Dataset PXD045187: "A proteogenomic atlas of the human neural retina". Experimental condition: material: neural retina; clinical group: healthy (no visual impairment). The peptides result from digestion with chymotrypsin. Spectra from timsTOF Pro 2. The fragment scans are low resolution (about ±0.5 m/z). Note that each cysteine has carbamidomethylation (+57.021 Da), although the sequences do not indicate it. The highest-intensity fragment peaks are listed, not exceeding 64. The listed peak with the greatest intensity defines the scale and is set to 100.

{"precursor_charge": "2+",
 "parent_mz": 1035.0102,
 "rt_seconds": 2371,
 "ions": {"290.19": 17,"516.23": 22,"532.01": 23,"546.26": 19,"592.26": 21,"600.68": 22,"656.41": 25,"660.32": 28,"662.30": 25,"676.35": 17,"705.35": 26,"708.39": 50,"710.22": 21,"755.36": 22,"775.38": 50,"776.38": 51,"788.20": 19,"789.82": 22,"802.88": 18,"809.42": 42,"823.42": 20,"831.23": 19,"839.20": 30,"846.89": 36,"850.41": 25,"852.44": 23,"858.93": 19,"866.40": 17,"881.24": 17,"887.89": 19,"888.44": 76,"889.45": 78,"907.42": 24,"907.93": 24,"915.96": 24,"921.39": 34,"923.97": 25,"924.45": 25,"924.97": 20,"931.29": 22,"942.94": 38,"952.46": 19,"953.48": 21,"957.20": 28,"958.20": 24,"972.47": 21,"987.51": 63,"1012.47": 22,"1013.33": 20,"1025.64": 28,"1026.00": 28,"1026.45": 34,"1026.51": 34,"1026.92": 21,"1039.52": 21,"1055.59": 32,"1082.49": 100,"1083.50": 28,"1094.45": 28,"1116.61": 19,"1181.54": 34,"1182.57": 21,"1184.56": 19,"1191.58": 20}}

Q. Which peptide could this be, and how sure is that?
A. AIAGEDFAIVASDTRLSEGF, almost certain

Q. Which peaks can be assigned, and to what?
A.
676.35: a(7)
708.39: y(6)
775.38: b(8)
809.42: y(7)
888.44: b(9)
907.42: y(8)-NH3 or y(17) 2+
924.45: y(8)
942.94: y(18) 2+
987.51: b(10)
1026.00: precursor-H2O 2+
1082.49: y(10)
1083.50: y(10) isotope
1181.54: y(11)
1182.57: y(11) isotope